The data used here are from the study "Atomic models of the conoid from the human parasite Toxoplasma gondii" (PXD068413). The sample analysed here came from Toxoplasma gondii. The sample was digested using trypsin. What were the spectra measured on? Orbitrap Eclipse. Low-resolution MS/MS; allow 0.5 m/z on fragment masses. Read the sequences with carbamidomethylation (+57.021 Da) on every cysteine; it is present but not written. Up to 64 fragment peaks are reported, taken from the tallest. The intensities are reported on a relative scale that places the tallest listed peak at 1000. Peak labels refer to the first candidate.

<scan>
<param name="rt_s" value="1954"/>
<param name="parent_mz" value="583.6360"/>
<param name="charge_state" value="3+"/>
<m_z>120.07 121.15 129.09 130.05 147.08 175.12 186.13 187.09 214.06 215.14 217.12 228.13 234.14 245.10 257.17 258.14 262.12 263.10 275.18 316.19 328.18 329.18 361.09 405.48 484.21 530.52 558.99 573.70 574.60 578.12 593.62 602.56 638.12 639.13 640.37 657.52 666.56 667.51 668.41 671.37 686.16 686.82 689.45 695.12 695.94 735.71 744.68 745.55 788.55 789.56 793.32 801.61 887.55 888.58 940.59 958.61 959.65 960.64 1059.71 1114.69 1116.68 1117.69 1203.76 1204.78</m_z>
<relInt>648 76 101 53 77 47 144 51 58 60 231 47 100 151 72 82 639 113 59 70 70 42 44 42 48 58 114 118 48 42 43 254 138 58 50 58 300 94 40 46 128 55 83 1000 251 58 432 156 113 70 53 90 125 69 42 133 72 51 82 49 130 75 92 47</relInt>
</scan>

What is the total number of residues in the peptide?
Number of residues: 17.

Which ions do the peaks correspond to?
| m/z | ion |
|---|---|
| 147.08 | y1 +K |
| 275.18 | y2 +Q |
| 689.45 | y5 +REE |
| 788.55 | y6 +V |
| 887.55 | y7 +V |
| 958.61 | y8 +A |
| 1059.71 | y9 +T |
| 530.52 | y9²⁺ |
| 1116.68 | y10 +G |
| 558.99 | y10²⁺ |
| 1203.76 | y11 +S |
| 602.56 | y11²⁺ |
| 638.12 | y12²⁺ +A |
| 666.56 | y13²⁺ +G |
| 695.12 | y14²⁺ +G |
| 744.68 | y15²⁺ +V |
| 801.61 | y16²⁺ +N |
| 262.12 | b2 +FN |
| 257.17 | y2-H2O |
| 671.37 | y5-H2O |
| 940.59 | y8-H2O |
| 657.52 | y13-H2O²⁺ |
| 686.16 | y14-H2O²⁺ |
| 245.10 | b2-NH3 |
| 234.14 | a2 |
| 120.07 | imm(F) |
| 789.56 | y6 13C |
| 888.58 | y7 13C |
| 959.65 | y8 13C |
| 1117.69 | y10 13C |
| 1204.78 | y11 13C |

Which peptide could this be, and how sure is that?
FNVGGASGTAVVREEQK
Estimated confidence: 99%
Other contenders: -

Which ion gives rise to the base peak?
Ion y14²⁺ is the peak at m/z 695.12: the last 14 residues (GGASGTAVVREEQK), charge 2+.

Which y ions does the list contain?
y1, y2, y5, y6, y7, y8, y9, y10, y11, y12, y13, y14, y15 and y16.

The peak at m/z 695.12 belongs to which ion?
m/z: 695.12 | Ion: y14²⁺ | Description: the last 14 residues (GGASGTAVVREEQK), charge 2+